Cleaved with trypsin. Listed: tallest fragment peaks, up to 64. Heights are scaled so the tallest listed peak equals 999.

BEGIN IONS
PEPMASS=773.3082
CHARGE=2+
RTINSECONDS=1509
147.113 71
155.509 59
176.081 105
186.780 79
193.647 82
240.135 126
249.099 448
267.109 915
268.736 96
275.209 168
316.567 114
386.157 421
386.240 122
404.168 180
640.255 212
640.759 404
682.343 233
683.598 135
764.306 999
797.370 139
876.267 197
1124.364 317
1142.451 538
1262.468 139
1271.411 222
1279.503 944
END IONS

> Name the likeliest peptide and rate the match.
1) EHHDDDDYDEKK | firm

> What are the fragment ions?
- prec-H2O++, 764.306
- y10, 1279.503
- b2, 267.109
- y9, 1142.451
- b2-H2O, 249.099
- b3-H2O, 386.157
- b9-H2O, 1124.364
- y5, 682.343
- b10, 1271.411
- y10++, 640.255
- b3, 404.168
- y2, 275.209
- y6, 797.370
- y3-H2O, 386.240
- y1, 147.113

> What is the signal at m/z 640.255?
The m/z 640.255 peak is y10++, meaning the last 10 residues (HDDDDYDEKK), charge 2+.

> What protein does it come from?
Uncharacterized protein (AXX17_At3g31880, A0A178VBF3), residues 195 to 206 (other genes whose proteins hold it: 3).